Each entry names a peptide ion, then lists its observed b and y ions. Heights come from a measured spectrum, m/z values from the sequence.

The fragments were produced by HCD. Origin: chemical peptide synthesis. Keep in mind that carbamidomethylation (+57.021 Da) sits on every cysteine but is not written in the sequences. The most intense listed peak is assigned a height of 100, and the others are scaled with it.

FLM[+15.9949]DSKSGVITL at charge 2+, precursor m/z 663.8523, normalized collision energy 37
132.102;48 y1
233.150;100 y2
261.160;54 b2
346.234;4 y3
408.195;22 b3
441.705;5 b8^2
460.258;4 y9^2
523.222;22 b4
610.254;19 b5
717.451;5 y7
738.349;9 b6
804.483;9 y8
825.381;5 b7
882.403;29 b8
919.509;12 y9
981.471;51 b9
1066.545;19 y10
1094.555;6 b10

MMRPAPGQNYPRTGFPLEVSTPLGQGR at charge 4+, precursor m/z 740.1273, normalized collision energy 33
175.119;6 y1
232.140;3 y2
314.182;21 y6^2
360.199;2 y3
364.706;4 y7^2
417.220;23 y4
419.189;6 b3
435.210;2 b8^2
492.231;3 b9^2
519.919;1 b14^3
530.305;15 y5
568.941;2 b15^3
573.763;3 b10^2
587.279;4 b5
627.346;98 y12^2
627.357;98 y6
700.340;2 b12^2
728.405;14 y7
741.353;1 b7
750.864;1 b13^2
815.437;37 y8
852.909;100 b15^2
869.412;2 b8
901.435;2 b16^2
914.505;11 y9
928.463;1 b26^3
957.977;39 b17^2
983.455;5 b9
1022.498;71 b18^2
1043.548;7 y10
1072.032;4 b19^2
1115.548;2 b20^2
1146.518;1 b10
1156.632;1 y11
1166.072;2 b21^2

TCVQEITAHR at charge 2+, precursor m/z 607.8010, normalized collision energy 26
175.119;16 y1
262.086;93 b2
312.178;15 y2
361.154;28 b3
383.215;16 y3
427.728;4 y7^2
477.262;28 y8^2
484.263;47 y4
489.213;11 b4
557.277;33 y9^2
597.347;37 y5
618.255;18 b5
726.389;58 y6
731.339;7 b6
832.387;2 b7
854.448;100 y7
903.424;3 b8
953.516;89 y8
1040.483;5 b9

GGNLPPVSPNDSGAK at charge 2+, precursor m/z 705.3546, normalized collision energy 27
115.050;1 b2
147.113;1 y1
229.093;31 b3
342.177;10 b4
362.203;2 y4
439.230;3 b5
486.243;5 y10^2
534.770;100 y11^2
635.351;2 b7
688.326;5 y7
775.358;7 y8
971.479;16 y10
1068.532;71 y11

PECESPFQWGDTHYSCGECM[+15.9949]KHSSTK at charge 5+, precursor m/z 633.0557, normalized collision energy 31
147.113;15 y1
227.103;11 b2
248.160;6 y2
280.145;2 y5^2
335.193;6 y3
387.133;19 b3
422.225;12 y4
497.726;7 y8^2
516.176;19 b4
559.283;15 y5
562.247;3 y9^2
576.569;8 y14^3
590.758;6 y10^2
603.208;100 b5
610.252;21 y15^3
648.594;4 y16^3
667.601;52 y17^3
670.773;3 y11^2
687.378;5 y6
700.261;21 b6
714.289;15 y12^2
729.628;47 y18^3
795.821;18 y13^2
847.329;20 b7
864.350;10 y14^2
914.874;4 y15^2
975.388;11 b8
1000.898;11 y17^2
1093.938;4 y18^2

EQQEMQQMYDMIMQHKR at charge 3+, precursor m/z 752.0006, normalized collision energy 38
175.119;100 y1
258.108;66 b2
303.214;13 y2
440.273;50 y3
568.331;39 y4
699.372;66 y5
812.456;40 y6
943.496;65 y7
1058.523;67 y8
1221.587;57 y9
1352.627;31 y10
1480.686;10 y11

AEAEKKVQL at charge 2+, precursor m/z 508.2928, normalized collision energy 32
132.102;5 y1
201.087;100 b2
260.160;10 y2
272.124;19 b3
308.213;3 y5^2
329.182;4 b6^2
359.229;3 y3
372.734;3 y6^2
378.716;3 b7^2
401.167;7 b4
408.253;62 y7^2
442.745;8 b8^2
472.774;27 y8^2
487.324;19 y4
529.262;3 b5
615.419;28 y5
657.357;9 b6
744.461;19 y6
756.425;15 b7
815.499;47 y7
884.484;2 b8
944.541;2 y8

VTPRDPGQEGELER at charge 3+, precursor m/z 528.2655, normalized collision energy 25
175.119;1 y1
201.123;24 b2
209.126;1 y3^2
227.642;1 b4^2
273.648;1 y4^2
285.156;1 b5^2
302.158;1 y5^2
304.162;1 y2
333.682;1 b6^2
362.193;1 b7^2
366.680;1 y6^2
417.246;3 y3
426.222;1 b8^2
430.709;1 y7^2
454.277;1 b4
459.220;1 y8^2
490.743;1 b9^2
507.746;3 y9^2
519.254;1 b10^2
546.288;1 y4
565.260;1 y10^2
569.304;2 b5
583.775;1 b11^2
603.310;8 y5
640.318;1 b12^2
643.310;1 y11^2
666.357;1 b6
691.837;100 y12^2
723.378;1 b7
732.352;5 y6
742.360;6 y13^2
851.437;1 b8
860.411;1 y7
917.432;1 y8
980.480;1 b9
1014.485;1 y9
1037.501;1 b10
1129.512;1 y10
1166.544;1 b11

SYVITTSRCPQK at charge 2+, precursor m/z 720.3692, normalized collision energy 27
147.113;12 y1
251.103;82 b2
350.171;100 b3
372.224;17 y3
463.255;15 b4
489.245;18 y8^2
545.787;20 y9^2
564.303;9 b5
595.322;40 y10^2
775.388;26 y6
876.436;38 y7
908.484;9 b8
977.483;99 y8
1068.514;20 b9
1090.567;63 y9
1189.636;17 y10
1293.626;15 b11

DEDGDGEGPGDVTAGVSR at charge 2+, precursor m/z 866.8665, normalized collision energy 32
175.119;7 y1
245.077;18 b2
262.151;17 y2
360.104;7 b3
418.241;24 y4
479.751;7 y10^2
489.278;18 y5
508.262;10 y11^2
590.326;32 y6
689.394;27 y7
804.421;12 y8
861.442;14 y9
958.495;52 y10
1015.517;100 y11
1144.559;8 y12
1201.581;28 y13
1316.608;10 y14
1373.629;9 y15

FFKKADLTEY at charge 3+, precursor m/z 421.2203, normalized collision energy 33
182.081;100 y1
276.171;7 b4^2
295.144;9 b2
369.203;8 b6^2
423.239;3 b3
425.745;3 b7^2
476.269;4 b8^2
540.790;2 b9^2
551.334;2 b4
622.371;6 b5
737.398;8 b6
850.482;3 b7
951.530;1 b8

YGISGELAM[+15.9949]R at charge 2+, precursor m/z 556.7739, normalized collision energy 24
175.119;6 y1
221.092;26 b2
322.154;3 y2
334.176;22 b3
390.189;3 y7^2
393.191;10 y3
421.208;10 b4
446.731;21 y8^2
475.242;4 y9^2
506.276;12 y4
607.272;4 b6
635.318;8 y5
692.340;43 y6
720.356;2 b7
779.372;100 y7
892.456;9 y8
949.477;21 y9